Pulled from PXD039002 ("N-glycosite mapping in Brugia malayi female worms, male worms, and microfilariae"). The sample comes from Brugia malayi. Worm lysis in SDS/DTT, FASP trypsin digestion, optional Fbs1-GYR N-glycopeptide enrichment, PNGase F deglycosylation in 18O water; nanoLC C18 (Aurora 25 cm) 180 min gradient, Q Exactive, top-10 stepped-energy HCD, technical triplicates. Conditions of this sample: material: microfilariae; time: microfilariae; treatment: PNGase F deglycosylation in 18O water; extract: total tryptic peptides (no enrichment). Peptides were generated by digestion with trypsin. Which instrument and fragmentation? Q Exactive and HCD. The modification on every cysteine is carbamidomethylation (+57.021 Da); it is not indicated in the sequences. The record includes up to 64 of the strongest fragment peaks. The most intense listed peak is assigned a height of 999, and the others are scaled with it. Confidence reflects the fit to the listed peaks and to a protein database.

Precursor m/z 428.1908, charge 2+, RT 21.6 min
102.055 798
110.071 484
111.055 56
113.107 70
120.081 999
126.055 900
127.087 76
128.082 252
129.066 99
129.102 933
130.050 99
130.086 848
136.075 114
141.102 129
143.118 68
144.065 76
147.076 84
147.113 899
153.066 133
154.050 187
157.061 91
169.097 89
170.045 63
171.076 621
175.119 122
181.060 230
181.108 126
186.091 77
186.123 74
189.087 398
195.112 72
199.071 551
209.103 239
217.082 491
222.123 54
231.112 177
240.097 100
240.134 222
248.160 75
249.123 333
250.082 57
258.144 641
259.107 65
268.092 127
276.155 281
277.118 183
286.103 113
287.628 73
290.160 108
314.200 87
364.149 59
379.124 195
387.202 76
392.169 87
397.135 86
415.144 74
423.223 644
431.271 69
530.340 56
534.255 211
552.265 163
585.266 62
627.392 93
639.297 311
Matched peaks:
m/z 102.055: a(1)
m/z 120.081: immonium F
m/z 129.102: y(1)-H2O
m/z 130.086: y(1)-NH3
m/z 147.113: y(1)
m/z 189.087: a(2)
m/z 199.071: b(2)-H2O
m/z 217.082: b(2)
m/z 249.123: int(EF-CO)
m/z 258.144: y(2)-H2O
m/z 259.107: int(EF-H2O)
m/z 276.155: y(2)
m/z 277.118: int(EF)
m/z 286.103: b(3)-H2O
m/z 364.149: int(SEF)
m/z 415.144: b(4)-H2O
m/z 423.223: y(3)
m/z 534.255: y(4)-H2O
m/z 552.265: y(4)
m/z 639.297: y(5)
Leading candidate: ESSEFEK 0.99
Chemical formula: C36H54N8O16
Precursor error: +1.5 ppm
Intensity explained: 58%
Bonds covered: 5 of 6
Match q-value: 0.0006
Taxon: Brugia malayi